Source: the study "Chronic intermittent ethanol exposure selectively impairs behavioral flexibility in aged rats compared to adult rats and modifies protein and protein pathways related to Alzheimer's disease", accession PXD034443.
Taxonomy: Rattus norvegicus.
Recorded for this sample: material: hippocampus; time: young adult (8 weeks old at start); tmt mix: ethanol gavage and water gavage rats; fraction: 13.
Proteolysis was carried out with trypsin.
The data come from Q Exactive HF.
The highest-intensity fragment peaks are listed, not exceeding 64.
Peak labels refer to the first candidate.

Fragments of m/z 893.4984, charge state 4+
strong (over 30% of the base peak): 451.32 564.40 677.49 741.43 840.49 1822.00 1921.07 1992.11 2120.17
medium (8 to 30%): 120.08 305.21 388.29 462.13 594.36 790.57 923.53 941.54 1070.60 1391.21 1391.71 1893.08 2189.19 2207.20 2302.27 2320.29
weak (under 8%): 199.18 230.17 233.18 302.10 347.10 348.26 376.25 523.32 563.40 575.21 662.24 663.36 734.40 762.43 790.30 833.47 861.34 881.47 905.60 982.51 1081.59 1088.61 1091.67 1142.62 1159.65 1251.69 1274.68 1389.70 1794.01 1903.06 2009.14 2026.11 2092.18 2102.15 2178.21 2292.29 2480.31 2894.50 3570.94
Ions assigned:
y2 564.40
b12 1921.07
y1 451.32
b11 1822.00
b13 1992.11
b14 2120.17
b4 741.43
y3 677.49
b5 840.49
b6-18 923.53
b6 941.54
b15 2207.20
Imm-F 120.08
b15-18 2189.19
b3 594.36
internal C[+57.0215]GED 462.13
b16-18 2302.27
b7-18 1070.60
b20^2+ isotope 1391.71
b16 2320.29
a12 1893.08
whole tag 305.21
y4 790.57
b20^2+ 1391.21
a11 1794.01
y5 905.60
internal DDK[+304.2071] 663.36
b1 376.25
internal DDK[+304.2071]V 762.43
a14 2092.18
b2 523.32
b8 1159.65
b9 1274.68
y7 1091.67
y8 1251.69
internal C[+57.0215]GE 347.10
b17 2480.31
a16 2292.29
b12-18 1903.06
internal ADDK[+304.2071] 734.40
a1 348.26
b10 1389.70
b14-18 2102.15
internal ADD 302.10
b21 2894.50
b7 1088.61
Interpretation: [+304.2071]-AFAFVTFADDK[+304.2071]VAQSLC[+57.0215]GEDLIIK[+304.2071]
ID confidence: 99%
Lower-ranked matches: nothing close
Elemental formula: C145[13C]21H263N31[15N]6O46S; Precursor error: +0.6 ppm; Share of listed intensity explained: 92%; Backbone bonds with an ion: 22 of 23; Taxon: Rattus norvegicus